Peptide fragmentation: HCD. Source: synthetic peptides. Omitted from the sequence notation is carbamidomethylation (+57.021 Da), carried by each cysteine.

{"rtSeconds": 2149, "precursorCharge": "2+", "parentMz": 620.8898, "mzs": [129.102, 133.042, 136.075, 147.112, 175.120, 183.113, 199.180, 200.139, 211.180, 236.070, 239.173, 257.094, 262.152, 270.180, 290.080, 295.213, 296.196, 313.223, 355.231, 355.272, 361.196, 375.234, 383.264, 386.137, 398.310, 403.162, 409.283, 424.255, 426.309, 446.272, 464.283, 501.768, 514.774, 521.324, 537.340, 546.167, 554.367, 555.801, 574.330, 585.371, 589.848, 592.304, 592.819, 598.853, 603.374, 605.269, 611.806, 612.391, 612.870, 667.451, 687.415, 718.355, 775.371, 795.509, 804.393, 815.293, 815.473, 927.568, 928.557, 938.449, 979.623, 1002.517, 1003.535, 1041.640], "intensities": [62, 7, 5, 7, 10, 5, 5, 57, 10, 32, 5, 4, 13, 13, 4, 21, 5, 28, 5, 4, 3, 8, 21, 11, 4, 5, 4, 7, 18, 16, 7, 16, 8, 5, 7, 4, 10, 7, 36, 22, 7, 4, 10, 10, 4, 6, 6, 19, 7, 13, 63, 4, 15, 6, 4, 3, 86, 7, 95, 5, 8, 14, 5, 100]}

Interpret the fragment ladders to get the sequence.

For the precursor at m/z 620.8898 in charge state 2+, the neutral mass is 1239.765 Da.

Reading the y ions from the C-terminus, with water plus a proton (19.018) as the start:
y1 175.120: +156.102 = R
y2 262.152: +87.032 = S
y3 375.234: +113.082 = L/I
y4 446.272: +71.038 = A
y5 574.330: +128.058 = Q
y6 687.415: +113.085 = L/I
y7 815.473: +128.058 = Q
y8 928.557: +113.084 = L/I
y9 1041.640: +113.083 = L/I
Taking the last y ion from MH+ leaves 199.13 = a mass that would fit A + K

We read the b series from the N-terminus, starting from a proton (1.007):
b2 200.139: +199.132 = a mass that would fit A + K
b3 313.223: +113.084 = L/I
b4 426.309: +113.086 = L/I
b5 554.367: +128.058 = Q
b6 667.451: +113.084 = L/I
b7 795.509: +128.058 = Q
b9 979.623: +184.114 = a mass that would fit A + L/I
Remainder from the last b ion to MH+ minus water: 243.14 = a mass that would fit D + K, or R + S

What the steps support is [gap 199.132]LLQLQALSR; they leave the rest open. L stands for leucine or isoleucine, which have the same mass.

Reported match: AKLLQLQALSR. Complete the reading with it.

199.132 Da is AK, whose residues add up to 199.132.
The whole peptide comes to 1239.766 Da, against 1239.765 measured.

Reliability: near certain
Ion assignments: 175.120 -> y1, 262.152 -> y2, 375.234 -> y3, 446.272 -> y4, 574.330 -> y5, 687.415 -> y6, 815.473 -> y7, 928.557 -> y8, 1041.640 -> y9, 521.324 -> y9++, 585.371 -> y10++, 200.139 -> b2, 313.223 -> b3, 426.309 -> b4, 554.367 -> b5, 667.451 -> b6, 795.509 -> b7, 979.623 -> b9, 183.113 -> b2-NH3, 295.213 -> b3-H2O, 296.196 -> b3-NH3, 409.283 -> b4-NH3, 537.340 -> b5-NH3, 398.310 -> a4, 355.272 -> int(KLL)